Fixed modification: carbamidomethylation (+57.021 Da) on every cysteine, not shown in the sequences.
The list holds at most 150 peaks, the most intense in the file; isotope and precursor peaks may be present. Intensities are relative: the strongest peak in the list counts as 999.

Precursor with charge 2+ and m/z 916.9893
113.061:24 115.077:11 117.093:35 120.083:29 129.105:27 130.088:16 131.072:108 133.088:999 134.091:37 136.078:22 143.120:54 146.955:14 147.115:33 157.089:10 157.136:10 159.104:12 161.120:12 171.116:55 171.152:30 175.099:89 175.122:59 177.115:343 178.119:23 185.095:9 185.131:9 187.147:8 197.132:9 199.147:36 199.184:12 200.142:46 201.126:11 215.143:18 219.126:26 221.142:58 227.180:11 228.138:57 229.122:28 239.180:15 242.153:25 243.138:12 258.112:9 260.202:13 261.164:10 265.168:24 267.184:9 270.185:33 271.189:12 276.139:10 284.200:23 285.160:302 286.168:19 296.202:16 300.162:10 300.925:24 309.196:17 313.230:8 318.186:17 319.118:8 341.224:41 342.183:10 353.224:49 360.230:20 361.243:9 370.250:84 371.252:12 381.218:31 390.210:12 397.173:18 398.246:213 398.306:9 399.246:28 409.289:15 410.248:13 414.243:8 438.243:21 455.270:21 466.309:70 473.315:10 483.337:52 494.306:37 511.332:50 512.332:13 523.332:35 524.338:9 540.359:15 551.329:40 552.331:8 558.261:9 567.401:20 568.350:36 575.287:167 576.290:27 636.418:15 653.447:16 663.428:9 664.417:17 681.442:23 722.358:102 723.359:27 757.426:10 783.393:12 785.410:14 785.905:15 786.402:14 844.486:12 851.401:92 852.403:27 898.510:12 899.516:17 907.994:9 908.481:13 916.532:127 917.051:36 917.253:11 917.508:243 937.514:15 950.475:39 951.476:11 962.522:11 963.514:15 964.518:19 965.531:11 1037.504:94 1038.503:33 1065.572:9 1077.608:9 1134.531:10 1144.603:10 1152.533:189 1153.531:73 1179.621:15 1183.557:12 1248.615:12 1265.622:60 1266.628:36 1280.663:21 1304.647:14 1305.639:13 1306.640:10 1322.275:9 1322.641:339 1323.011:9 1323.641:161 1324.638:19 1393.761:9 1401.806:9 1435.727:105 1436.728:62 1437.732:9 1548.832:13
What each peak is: y1 = 175.122; y5 = 575.287; y6 = 722.358; y7 = 851.401; y8 = 950.475; y9 = 1037.504; y10 = 1152.533; y11 = 1265.622; y12 = 1322.641; y13 = 1435.727; b2 = 171.116; b3 = 285.160; b4 = 398.246; b5 = 511.332; b6 = 568.350; b7 = 681.442; y5-NH3 = 558.261; y10-H2O = 1134.531; b4-NH3 = 381.218; b5-NH3 = 494.306; b6-NH3 = 551.329; b7-H2O = 663.428; b7-NH3 = 664.417; a2 = 143.120; a4 = 370.250; a5 = 483.337; a6 = 540.359; a7 = 653.447; precursor-NH3^2+ = 908.481; PS internal = 185.095; LL-CO internal = 199.184; IN-CO internal = 200.142; ID-CO internal = 201.126; LL internal = 227.180; IN internal = 228.138; ID internal = 229.122; LLG internal = 284.200; INL internal = 341.224; immonium F = 120.083; a4 isotope = 371.252; b4 isotope = 399.246; b5 isotope = 512.332; b6-NH3 isotope = 552.331; y5 isotope = 576.290; y6 isotope = 723.359; y7 isotope = 852.403; y8 isotope = 951.476; y9 isotope = 1038.503; y10 isotope = 1153.531; y11 isotope = 1266.628; y12 isotope = 1323.641; y12 2nd isotope = 1324.638; y13 isotope = 1436.728; y13 2nd isotope = 1437.732
Suggested sequence: GINLLGIDSVEFPSTDR [99%]
Modified residues: none
Chemical formula: C80H129N21O28
Share of listed intensity explained: 48%
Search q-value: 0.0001

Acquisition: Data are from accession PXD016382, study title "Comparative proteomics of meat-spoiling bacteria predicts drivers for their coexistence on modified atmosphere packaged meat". Proteolytic enzyme: trypsin. Fragmentation by HCD; spectra measured on Q Exactive HF-X.